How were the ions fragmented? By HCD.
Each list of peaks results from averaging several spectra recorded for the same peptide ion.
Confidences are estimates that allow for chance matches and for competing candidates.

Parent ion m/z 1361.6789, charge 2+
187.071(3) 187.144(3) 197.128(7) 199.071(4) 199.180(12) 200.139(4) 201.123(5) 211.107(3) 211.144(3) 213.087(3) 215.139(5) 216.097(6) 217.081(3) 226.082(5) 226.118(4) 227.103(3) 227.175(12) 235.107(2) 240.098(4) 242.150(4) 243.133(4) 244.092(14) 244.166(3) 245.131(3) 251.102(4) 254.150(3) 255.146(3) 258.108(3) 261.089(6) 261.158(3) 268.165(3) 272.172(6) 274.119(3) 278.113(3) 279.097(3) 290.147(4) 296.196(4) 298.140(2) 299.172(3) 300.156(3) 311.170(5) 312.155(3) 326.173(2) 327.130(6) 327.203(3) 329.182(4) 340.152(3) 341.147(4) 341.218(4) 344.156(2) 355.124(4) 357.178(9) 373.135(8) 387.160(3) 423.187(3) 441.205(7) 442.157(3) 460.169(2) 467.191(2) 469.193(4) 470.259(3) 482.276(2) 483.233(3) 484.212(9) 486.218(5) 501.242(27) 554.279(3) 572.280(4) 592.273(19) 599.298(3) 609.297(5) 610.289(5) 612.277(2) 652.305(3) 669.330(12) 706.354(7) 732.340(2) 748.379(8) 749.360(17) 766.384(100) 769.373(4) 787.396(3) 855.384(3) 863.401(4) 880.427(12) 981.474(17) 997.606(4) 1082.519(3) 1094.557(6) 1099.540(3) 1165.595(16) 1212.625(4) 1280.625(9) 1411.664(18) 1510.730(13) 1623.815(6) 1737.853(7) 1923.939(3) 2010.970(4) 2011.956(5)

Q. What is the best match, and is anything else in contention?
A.
- LLLNEESWNLVMDAITNPPAPNDR: 0.99

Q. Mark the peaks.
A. 766.384 y7; 501.242 y4; 592.273 int PPAPND; 1411.664 y13; 981.474 y9; 749.360 y7-17; 1165.595 y11; 244.092 int NE; 1510.730 y14; 669.330 y6; 199.180 a2; 227.175 b2; 880.427 y8; 484.212 y4-17; 1280.625 y12; 357.178 int LNE; 373.135 int NEE; 748.379 y7-18; 1737.853 y16; 197.128 int IT-18; 1094.557 y10; 1623.815 y15; 327.130 int PND; 216.097 int TN; 215.139 int IT; 2011.956 y18 13C; 226.082 int NE-18; 311.170 int ITN-18; 486.218 int LNEE; 863.401 y8-17; 572.280 y5; 1212.625 b10; 290.147 y2; 329.182 int ITN; 355.124 int NEE-18; 341.218 int LLN; 2010.970 y18; 199.071 int ES-18; 1923.939 y17; 470.259 int LLNE; 274.119 int SW; 1099.540 b9; 1082.519 b9-17; 187.144 int IT-28; 187.071 int DA; 300.156 int DAI; 217.081 int ES; 652.305 y6-17; 483.233 y4-18; 387.160 y3-17; 327.203 int NLV; 460.169 int NEES